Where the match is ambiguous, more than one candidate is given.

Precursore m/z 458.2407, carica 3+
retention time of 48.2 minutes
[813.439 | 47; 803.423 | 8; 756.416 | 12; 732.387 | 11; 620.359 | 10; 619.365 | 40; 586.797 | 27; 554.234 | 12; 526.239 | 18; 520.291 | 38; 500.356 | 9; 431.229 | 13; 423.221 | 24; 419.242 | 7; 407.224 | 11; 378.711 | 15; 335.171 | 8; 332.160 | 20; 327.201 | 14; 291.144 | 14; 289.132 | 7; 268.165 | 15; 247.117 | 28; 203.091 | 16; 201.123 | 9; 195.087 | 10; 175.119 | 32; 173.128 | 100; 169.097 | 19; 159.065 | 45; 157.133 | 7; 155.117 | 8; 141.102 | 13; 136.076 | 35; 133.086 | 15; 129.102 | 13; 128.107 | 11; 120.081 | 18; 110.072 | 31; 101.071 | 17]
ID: TVD(-18.01)VYGHVTLMR (0.85); or something unlisted (0.15)
Precursor error: +2.4 ppm | Matched intensity: 52% | Bond coverage: 7 of 11 | Neutral mass: 1371.700 Da
Ions assigned:
mz,ion
175.119,y1
419.242,y3
520.291,y4
619.365,y5
756.416,y6
378.711,y6^2
813.439,y7
407.224,y7^2
586.797,y10^2
201.123,b2
289.132,y2-17
173.128,a2
195.087,int(GH)
110.072,imm(H)
136.076,imm(Y)

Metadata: The study's record names Mus musculus and Rattus norvegicus. The digesting enzyme was trypsin.